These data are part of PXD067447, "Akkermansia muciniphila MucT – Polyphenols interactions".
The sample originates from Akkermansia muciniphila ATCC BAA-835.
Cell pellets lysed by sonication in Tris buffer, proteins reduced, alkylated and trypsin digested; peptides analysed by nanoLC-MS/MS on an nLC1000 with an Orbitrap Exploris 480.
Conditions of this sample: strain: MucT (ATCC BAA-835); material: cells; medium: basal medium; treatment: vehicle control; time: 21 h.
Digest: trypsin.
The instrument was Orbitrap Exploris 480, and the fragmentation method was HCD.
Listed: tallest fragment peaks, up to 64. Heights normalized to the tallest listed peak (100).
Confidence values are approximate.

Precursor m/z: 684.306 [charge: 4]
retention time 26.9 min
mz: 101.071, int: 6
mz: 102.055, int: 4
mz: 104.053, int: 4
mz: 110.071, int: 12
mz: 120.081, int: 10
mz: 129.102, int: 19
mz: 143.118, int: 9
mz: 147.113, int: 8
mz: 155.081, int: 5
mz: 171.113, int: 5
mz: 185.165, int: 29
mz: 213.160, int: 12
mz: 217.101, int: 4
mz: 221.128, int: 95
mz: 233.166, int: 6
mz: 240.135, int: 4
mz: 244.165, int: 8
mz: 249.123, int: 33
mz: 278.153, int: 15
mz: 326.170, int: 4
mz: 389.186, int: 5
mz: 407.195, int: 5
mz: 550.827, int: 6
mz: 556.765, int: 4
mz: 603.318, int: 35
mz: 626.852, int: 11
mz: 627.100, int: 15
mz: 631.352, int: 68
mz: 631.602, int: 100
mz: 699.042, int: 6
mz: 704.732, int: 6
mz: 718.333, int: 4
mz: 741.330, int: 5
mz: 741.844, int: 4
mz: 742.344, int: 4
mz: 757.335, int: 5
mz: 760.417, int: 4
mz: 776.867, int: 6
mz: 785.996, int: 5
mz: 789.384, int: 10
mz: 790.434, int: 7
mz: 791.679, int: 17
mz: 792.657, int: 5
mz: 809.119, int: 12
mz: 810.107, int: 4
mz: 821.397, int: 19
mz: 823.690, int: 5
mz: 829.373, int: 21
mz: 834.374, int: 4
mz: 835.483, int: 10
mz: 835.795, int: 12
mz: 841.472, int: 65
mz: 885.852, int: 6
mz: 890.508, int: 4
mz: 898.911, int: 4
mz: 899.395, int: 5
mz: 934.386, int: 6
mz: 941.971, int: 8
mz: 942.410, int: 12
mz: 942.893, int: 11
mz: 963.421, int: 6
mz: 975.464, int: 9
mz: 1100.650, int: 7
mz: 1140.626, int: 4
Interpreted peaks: y1+ +K at 147.11; y2+ +M at 278.15; y3+ +E at 407.20; y5+ +PV at 603.32; y7+ +AD at 789.38; y8+ +W at 975.46; y9++ +H at 556.77; y14++ at 776.87; y15++ +D at 834.37; y16++ +E at 898.91; y17++ +E at 963.42; y20+++ +SEK at 757.34; y21+++ +C at 791.68; y22+++ +I at 829.37; b2+ +TF at 249.12; y1-H2O+ at 129.10; y3-H2O+ at 389.19; a2+ at 221.13; internal PVE at 326.17; immonium E at 102.06; immonium M at 104.05; immonium H at 110.07; immonium F at 120.08
First choice: TFICSEKEEDAGPTNHWADPVEMK
Confidence: 0.99
Other candidates: -
Chemical formula: C118H176N30O41S2
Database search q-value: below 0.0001
Observed mass: 2733.195 Da
Residues whose order the peaks leave open: T1-F2, S5-K7, A11-N15, A18-D19, P20-V21